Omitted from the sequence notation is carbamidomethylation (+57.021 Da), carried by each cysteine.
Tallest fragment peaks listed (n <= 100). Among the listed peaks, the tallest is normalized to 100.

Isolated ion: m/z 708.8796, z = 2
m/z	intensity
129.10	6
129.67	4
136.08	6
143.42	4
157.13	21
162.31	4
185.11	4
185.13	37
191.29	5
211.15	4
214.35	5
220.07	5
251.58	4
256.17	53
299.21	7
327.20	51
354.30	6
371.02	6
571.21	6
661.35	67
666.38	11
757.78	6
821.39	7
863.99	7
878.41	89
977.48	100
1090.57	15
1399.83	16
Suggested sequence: ALAAIVGCPTTTNK
Conf.: high, 99%
Monoisotopic mass: 1415.7443 Da
Precursor mass error: +0.3 ppm
From protein: Carboxylic ester hydrolase (LOC113501653, A0A7E5WD29)
Residues: 248-261
Stretches of unproven order: A1-L2, P9-K14
Fragment ions: 129.10 is y1-H2O, 157.13 is a2, 185.13 is b2, 256.17 is b3, 299.21 is a4, 327.20 is b4, 661.35 is y6, 821.39 is y7, 878.41 is y8, 977.48 is y9, 1090.57 is y10

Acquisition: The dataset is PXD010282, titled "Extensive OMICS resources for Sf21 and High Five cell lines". Organisms in this study: Spodoptera frugiperda and Trichoplusia ni. The sample: strain: High Five; material: cells; extract: tryptic peptides, high pH reversed-phase prefractionated; method: MaxQuant Andromeda peak list, HCD FTMS. Digested with trypsin. Charge deconvolution was applied to those fragments whose charge was readable.